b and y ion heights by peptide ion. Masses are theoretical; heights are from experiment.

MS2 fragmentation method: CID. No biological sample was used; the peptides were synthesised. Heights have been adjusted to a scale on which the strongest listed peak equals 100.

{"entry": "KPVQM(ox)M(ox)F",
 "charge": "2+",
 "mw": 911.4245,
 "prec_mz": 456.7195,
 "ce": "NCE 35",
 "mass": [374.180, 747.353, 325.223, 166.086, 588.216, 600.317, 313.122, 226.155, 687.284, 784.337, 300.662],
 "rel": [100, 68, 65, 45, 45, 42, 39, 35, 29, 29, 6],
 "ann": ["b6²⁺", "b6", "b3", "y1", "y4", "b5", "y2", "b2", "y5", "y6", "b5²⁺"]}

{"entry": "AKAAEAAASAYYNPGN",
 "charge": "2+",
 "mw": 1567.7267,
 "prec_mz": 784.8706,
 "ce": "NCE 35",
 "mass": [1282.606, 287.135, 1168.563, 842.437, 684.367, 727.305, 1005.500, 885.374, 401.178, 613.330, 771.400, 956.411, 718.844, 564.241, 542.293, 1027.448, 798.342, 1098.485, 471.256, 690.333, 749.352, 342.214, 641.807, 1227.528, 1369.602],
 "rel": [100, 46, 35, 33, 30, 30, 27, 22, 15, 15, 14, 13, 11, 9, 8, 6, 5, 5, 4, 4, 3, 2, 2, 2, 2],
 "ann": ["b13", "y3", "b12", "b10", "b8", "y6", "b11", "y8", "y4", "b7", "b9", "y9", "b15²⁺", "y5", "b6", "y10", "y7", "y11", "b5", "b14²⁺", "y15²⁺", "b4", "b13²⁺", "y12", "y14"]}

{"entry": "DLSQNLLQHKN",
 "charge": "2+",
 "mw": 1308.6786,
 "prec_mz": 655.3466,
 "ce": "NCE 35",
 "mass": [597.833, 541.291, 639.357, 398.215, 866.484, 589.320, 1049.537, 752.441, 526.273, 1081.575, 671.336, 261.156, 784.420, 558.252, 229.118, 497.775, 912.479, 994.543, 376.724, 316.150, 444.209, 525.272, 433.746],
 "rel": [100, 95, 47, 43, 42, 27, 27, 25, 23, 22, 20, 18, 15, 12, 11, 11, 10, 10, 6, 5, 3, 3, 2],
 "ann": ["y10²⁺", "y9²⁺", "y5", "y3", "y7", "b10²⁺", "b9", "y6", "y4", "y9", "b6", "y2", "b7", "b5", "b2", "y8²⁺", "b8", "y8", "y6²⁺", "b3", "b4", "b9²⁺", "y7²⁺"]}

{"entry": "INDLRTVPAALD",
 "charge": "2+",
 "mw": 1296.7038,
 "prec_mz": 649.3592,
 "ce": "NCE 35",
 "mass": [812.462, 486.256, 582.840, 526.298, 1051.589, 980.552, 247.129, 612.346, 318.166, 585.324, 1070.584, 343.161, 455.261, 490.780, 713.394, 842.473, 909.515, 955.557, 686.372],
 "rel": [100, 74, 74, 58, 42, 9, 8, 4, 3, 3, 3, 2, 2, 2, 2, 2, 2, 2, 1],
 "ann": ["b7", "y5", "b11²⁺", "b10²⁺", "b10", "b9", "y2", "b5", "y3", "y6", "y10", "b3", "b8²⁺", "b9²⁺", "b6", "y8", "b8", "y9", "y7"]}

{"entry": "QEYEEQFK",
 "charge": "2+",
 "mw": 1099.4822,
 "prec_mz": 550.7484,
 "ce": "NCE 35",
 "mass": [807.316, 294.181, 276.145, 679.257, 258.108, 421.172, 422.240],
 "rel": [100, 38, 33, 29, 14, 5, 5],
 "ann": ["b6", "y2", "y4²⁺", "b5", "b2", "b3", "y3"]}

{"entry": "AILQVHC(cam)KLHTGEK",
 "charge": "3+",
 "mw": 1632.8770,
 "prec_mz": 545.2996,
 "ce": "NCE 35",
 "mass": [725.385, 668.843, 604.814, 744.393, 185.128, 486.750, 555.280, 525.340, 571.283, 662.398, 298.213, 434.225, 532.308, 600.837, 651.361, 684.367, 781.927, 679.872],
 "rel": [100, 15, 11, 9, 4, 4, 4, 3, 3, 3, 2, 2, 2, 2, 2, 2, 2, 1],
 "ann": ["y12²⁺", "y11²⁺", "y10²⁺", "b13²⁺", "b2", "y8²⁺", "y9²⁺", "b5", "y5", "b6", "b3", "y4", "b9²⁺", "b10²⁺", "b11²⁺", "y6", "y13²⁺", "b12²⁺"]}

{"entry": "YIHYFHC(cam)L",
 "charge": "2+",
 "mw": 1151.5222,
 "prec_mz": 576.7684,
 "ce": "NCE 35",
 "mass": [438.695, 511.221, 739.323, 876.382, 414.214, 861.404, 292.133, 429.191, 495.237, 724.345, 277.155, 431.206, 370.165],
 "rel": [100, 40, 30, 29, 27, 17, 15, 10, 7, 5, 4, 2, 1],
 "ann": ["y6²⁺", "b7²⁺", "y5", "y6", "b3", "b6", "y2", "y3", "y7²⁺", "b5", "b2", "b6²⁺", "y5²⁺"]}

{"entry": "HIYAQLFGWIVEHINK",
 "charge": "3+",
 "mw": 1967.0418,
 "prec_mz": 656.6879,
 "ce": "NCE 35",
 "mass": [859.457, 739.410, 930.483, 852.494, 915.999, 726.393, 911.475, 640.341, 854.454, 613.309, 797.912, 511.299, 1116.562, 873.462, 1095.595, 251.150, 558.785, 548.301, 519.790, 777.925, 615.327, 621.835, 1038.573, 261.156, 374.240, 465.745, 1242.663, 363.700, 370.208, 414.214, 426.751, 437.235, 485.251, 1229.647, 243.129, 678.377, 742.406, 1457.758, 256.153, 729.382],
 "rel": [100, 39, 26, 25, 23, 22, 18, 17, 16, 15, 15, 13, 13, 12, 12, 11, 10, 9, 8, 8, 6, 6, 5, 4, 4, 4, 4, 3, 3, 3, 3, 3, 3, 3, 2, 2, 2, 2, 1, 1],
 "ann": ["y14²⁺", "y6", "b8", "y7", "y15²⁺", "b6", "b15²⁺", "y5", "b14²⁺", "b5", "b13²⁺", "y4", "b9", "b7", "y9", "b2", "b9²⁺", "y9²⁺", "y8²⁺", "y13²⁺", "b10²⁺", "y10²⁺", "y8", "y2", "y3", "b8²⁺", "y10", "b6²⁺", "y6²⁺", "b3", "y7²⁺", "b7²⁺", "b4", "b10", "b4²⁺", "y11²⁺", "y12²⁺", "b12", "y4²⁺", "b12²⁺"]}

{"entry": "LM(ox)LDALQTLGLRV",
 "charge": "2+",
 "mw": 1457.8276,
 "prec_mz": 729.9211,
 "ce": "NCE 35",
 "mass": [671.382, 444.293, 1198.715, 673.359, 786.483, 658.425, 1015.549, 899.567, 557.377, 1085.631, 970.604, 801.417, 902.465, 274.187, 1185.655, 261.127, 560.275, 489.238, 387.271, 599.861, 374.211, 1072.571, 329.716, 485.806, 450.287],
 "rel": [100, 51, 45, 40, 38, 37, 23, 22, 20, 20, 17, 16, 11, 10, 9, 8, 8, 7, 6, 6, 5, 5, 2, 2, 1],
 "ann": ["b12²⁺", "y4", "y11", "b6", "y7", "y6", "b9", "y8", "y5", "y10", "y9", "b7", "b8", "y2", "b11", "b2", "b5", "b4", "y3", "y11²⁺", "b3", "b10", "y6²⁺", "y9²⁺", "y8²⁺"]}

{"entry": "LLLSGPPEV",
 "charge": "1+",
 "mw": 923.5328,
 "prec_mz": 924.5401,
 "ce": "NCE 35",
 "mass": [441.234, 498.256, 698.372, 807.461, 585.288, 344.182, 581.366, 678.419, 811.456],
 "rel": [100, 32, 26, 24, 21, 10, 7, 2, 1],
 "ann": ["y4", "y5", "y7", "b8", "y6", "y3", "b6", "b7", "y8"]}

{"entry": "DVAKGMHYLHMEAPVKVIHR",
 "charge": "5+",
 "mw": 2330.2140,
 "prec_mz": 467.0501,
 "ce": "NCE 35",
 "mass": [640.003, 425.262, 524.330, 531.629, 576.785, 393.894, 742.345, 840.405, 262.669, 460.295, 312.178, 439.580, 495.232, 577.315, 590.337, 215.103, 424.777, 451.713, 477.275, 527.583, 175.119, 370.181, 384.859, 508.255, 560.606, 636.327, 658.866, 706.826, 213.135, 326.716, 376.250, 603.304, 652.425],
 "rel": [100, 87, 67, 67, 67, 47, 47, 47, 40, 40, 33, 33, 33, 33, 33, 20, 20, 20, 20, 20, 13, 13, 13, 13, 13, 13, 13, 13, 7, 7, 7, 7, 7],
 "ann": ["y16³⁺", "y3", "y4", "y13³⁺", "b10²⁺", "y10³⁺", "b13²⁺", "b15²⁺", "y4²⁺", "y8²⁺", "y2", "y11³⁺", "b13³⁺", "y14³⁺", "y10²⁺", "b2", "y7²⁺", "b8²⁺", "y12³⁺", "b14³⁺", "y1", "b7²⁺", "b10³⁺", "b9²⁺", "b15³⁺", "b17³⁺", "y11²⁺", "b12²⁺", "y3²⁺", "y5²⁺", "y6²⁺", "b16³⁺", "y5"]}

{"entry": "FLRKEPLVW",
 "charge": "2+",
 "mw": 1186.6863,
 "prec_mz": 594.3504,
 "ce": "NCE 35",
 "mass": [492.305, 674.398, 884.535, 442.771, 514.302, 983.604, 304.166, 205.097, 545.356, 520.816, 261.160, 386.229, 417.261, 771.451, 927.541],
 "rel": [100, 11, 10, 8, 7, 7, 6, 4, 4, 3, 2, 2, 2, 2, 1],
 "ann": ["b8²⁺", "b5", "b7", "b7²⁺", "y4", "b8", "y2", "y1", "b4", "y8²⁺", "b2", "b6²⁺", "b3", "b6", "y7"]}

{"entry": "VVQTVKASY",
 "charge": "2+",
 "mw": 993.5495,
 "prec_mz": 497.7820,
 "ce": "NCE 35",
 "mass": [398.714, 796.420, 668.361, 199.144, 468.245, 813.483, 327.203, 567.314, 182.081, 527.319, 726.451, 428.250, 269.113, 448.248, 340.150, 328.211, 407.245, 655.414, 895.488],
 "rel": [100, 80, 63, 35, 32, 32, 26, 20, 17, 15, 12, 11, 10, 6, 5, 4, 4, 2, 2],
 "ann": ["y7²⁺", "y7", "y6", "b2", "y4", "b8", "b3", "y5", "y1", "b5", "b7", "b4", "y2", "y8²⁺", "y3", "b6²⁺", "b8²⁺", "b6", "y8"]}

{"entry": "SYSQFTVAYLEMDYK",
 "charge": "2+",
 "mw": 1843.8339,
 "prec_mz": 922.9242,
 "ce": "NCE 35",
 "mass": [1032.471, 961.434, 1232.587, 798.370, 685.286, 1131.539, 1379.655, 556.244, 884.415, 813.378, 879.408, 1047.478, 613.262, 797.877, 1160.562, 1289.605, 425.203, 310.176, 714.309, 1535.672, 516.739, 1420.645, 1698.736, 1594.746, 754.361, 616.797, 1507.714, 466.193, 481.220, 566.273, 690.331],
 "rel": [100, 54, 45, 39, 33, 31, 21, 17, 16, 15, 13, 12, 11, 11, 11, 10, 9, 7, 7, 7, 6, 6, 6, 5, 4, 3, 3, 2, 2, 2, 2],
 "ann": ["y8", "y7", "y10", "y6", "y5", "y9", "y11", "y4", "b8", "b7", "y14²⁺", "b9", "b5", "y13²⁺", "b10", "b11", "y3", "y2", "b6", "b13", "y8²⁺", "b12", "b14", "y13", "y12²⁺", "y10²⁺", "y12", "b4", "y7²⁺", "y9²⁺", "y11²⁺"]}